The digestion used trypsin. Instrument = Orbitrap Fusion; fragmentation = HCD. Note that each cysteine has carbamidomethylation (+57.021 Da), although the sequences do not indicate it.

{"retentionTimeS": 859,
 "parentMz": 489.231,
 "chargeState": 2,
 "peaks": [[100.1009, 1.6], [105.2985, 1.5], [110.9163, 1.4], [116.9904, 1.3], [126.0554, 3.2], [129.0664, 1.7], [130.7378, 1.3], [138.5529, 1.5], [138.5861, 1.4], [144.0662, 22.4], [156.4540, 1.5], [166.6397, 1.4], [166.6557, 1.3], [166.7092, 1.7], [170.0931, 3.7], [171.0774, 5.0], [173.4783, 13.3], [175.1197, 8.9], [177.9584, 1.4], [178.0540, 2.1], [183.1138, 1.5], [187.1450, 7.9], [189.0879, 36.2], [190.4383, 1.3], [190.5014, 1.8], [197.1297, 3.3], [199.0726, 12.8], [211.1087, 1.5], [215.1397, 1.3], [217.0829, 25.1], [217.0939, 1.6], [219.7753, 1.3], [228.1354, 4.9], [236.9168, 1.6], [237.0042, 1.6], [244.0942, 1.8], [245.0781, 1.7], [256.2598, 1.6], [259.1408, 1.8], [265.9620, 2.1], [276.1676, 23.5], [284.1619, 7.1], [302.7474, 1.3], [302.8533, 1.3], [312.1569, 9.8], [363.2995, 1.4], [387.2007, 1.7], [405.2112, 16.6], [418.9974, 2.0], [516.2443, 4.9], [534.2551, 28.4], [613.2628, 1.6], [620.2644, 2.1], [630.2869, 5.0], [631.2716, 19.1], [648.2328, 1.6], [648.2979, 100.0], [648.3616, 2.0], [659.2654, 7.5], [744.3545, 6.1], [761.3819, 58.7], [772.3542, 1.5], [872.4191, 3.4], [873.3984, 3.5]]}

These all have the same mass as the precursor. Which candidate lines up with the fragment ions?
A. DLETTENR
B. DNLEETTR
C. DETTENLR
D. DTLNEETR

Option D.

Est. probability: 0.99
Matched peaks:
175.1197 y(1)
276.1676 y(2)
405.2112 y(3)
534.2551 y(4)
648.2979 y(5)
761.3819 y(6)
217.0829 b(2)
259.1408 y(2)-17
387.2007 y(3)-18
516.2443 y(4)-18
630.2869 y(5)-18
631.2716 y(5)-17
744.3545 y(6)-17
199.0726 b(2)-18
312.1569 b(3)-18
189.0879 a(2)
187.1450 TL-28 internal
197.1297 TL-18 internal
215.1397 TL internal
228.1354 LN internal
244.0942 NE internal